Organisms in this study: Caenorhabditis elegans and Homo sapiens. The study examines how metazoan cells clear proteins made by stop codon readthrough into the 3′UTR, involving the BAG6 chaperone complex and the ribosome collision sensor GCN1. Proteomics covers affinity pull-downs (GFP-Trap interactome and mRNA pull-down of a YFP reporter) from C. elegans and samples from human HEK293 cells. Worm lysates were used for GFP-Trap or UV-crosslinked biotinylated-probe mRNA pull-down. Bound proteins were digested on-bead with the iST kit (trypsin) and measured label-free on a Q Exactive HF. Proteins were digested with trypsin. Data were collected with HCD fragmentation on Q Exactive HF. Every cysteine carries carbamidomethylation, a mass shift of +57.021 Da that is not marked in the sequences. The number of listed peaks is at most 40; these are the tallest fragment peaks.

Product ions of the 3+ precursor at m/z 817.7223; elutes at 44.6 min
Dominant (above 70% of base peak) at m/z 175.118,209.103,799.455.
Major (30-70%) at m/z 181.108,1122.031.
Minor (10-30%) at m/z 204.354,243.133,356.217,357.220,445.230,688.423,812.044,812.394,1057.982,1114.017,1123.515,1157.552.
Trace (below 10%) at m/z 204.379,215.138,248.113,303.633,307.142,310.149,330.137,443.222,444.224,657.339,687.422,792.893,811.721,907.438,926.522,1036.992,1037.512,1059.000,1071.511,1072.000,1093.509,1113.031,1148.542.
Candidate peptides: {"HATAEEVEEEERDRIPGPVCK": "90%"}
Formula: C101H163N31O38S
Error: -1.8 ppm
Matched intensity: 41%
Bonds covered: 7 of 20
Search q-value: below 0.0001
From protein: Ribosome biogenesis protein BRX1 homolog (BRIX1, Q8TDN6)
Organism: Homo sapiens
Residues the ladder does not order: A4-E8, E9-D13, R14-I15, P16-V19, C20-K21
Annotation:
307.142,y2
657.339,y6
926.522,y8
792.893,y13^2
1071.511,y18^2
1122.031,y19^2
1157.552,y20^2
209.103,b2
310.149,b3
1113.031,y19-18^2
1148.542,y20-18^2
181.108,a2
811.721,p-18^3
812.044,p-17^3